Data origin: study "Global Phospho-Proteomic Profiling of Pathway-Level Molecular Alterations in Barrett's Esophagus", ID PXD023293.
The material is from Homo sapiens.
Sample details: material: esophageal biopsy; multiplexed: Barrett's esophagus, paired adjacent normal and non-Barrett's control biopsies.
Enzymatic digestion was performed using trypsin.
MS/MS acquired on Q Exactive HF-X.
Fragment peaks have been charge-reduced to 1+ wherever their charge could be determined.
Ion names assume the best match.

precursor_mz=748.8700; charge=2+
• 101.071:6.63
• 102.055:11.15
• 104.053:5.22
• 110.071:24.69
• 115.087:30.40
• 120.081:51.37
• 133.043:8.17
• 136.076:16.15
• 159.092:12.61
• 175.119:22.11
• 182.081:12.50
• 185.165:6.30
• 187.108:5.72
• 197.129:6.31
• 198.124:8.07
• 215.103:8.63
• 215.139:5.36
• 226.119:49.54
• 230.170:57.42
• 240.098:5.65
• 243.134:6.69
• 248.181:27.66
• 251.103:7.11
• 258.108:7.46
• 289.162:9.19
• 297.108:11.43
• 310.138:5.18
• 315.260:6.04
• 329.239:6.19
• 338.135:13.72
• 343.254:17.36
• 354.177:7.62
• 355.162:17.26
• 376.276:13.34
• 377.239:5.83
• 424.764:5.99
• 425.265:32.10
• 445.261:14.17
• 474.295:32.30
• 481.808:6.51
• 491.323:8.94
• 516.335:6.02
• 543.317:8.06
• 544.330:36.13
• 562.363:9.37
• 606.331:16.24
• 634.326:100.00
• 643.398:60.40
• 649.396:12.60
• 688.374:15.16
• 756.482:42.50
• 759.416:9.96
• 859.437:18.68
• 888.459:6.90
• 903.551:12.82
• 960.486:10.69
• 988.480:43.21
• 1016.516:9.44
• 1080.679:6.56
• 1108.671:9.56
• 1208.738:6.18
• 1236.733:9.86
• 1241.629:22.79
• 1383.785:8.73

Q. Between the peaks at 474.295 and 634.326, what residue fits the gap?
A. A residue mass of 160.031, that of cysteine (C) with carbamidomethylation, matches the observed gap of 160.031.

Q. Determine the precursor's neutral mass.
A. M = (m/z − 1.00728) × 2 = 1495.725 Da.

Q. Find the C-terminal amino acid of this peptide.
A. It is tyrosine (Y).

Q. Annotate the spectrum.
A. [(182.08, "y1 +Y"), (297.11, "y2 +D"), (343.25, "b1 +(+229.16)-L"), (474.30, "b2 +M"), (634.33, "b3 +C(+57.02)"), (859.44, "b5 +PQ"), (988.48, "b6 +E"), (315.26, "a1"), (606.33, "a3"), (960.49, "a6"), (355.16, "int(PQE)"), (101.07, "Imm-Q"), (102.06, "Imm-E"), (104.05, "Imm-M"), (133.04, "Imm-C(cam)"), (136.08, "Imm-Y"), (230.17, "cleaved tag")]

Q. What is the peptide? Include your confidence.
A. (+229.16)-LMC(+57.02)PQEIVDY [firm, 99%]

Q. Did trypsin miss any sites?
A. Missed cleavages: none.

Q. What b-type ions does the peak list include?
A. b1, b2, b3, b5 and b6.

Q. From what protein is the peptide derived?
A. Acyl carrier protein, mitochondrial (NDUFAB1, O14561), residues 138 to 147.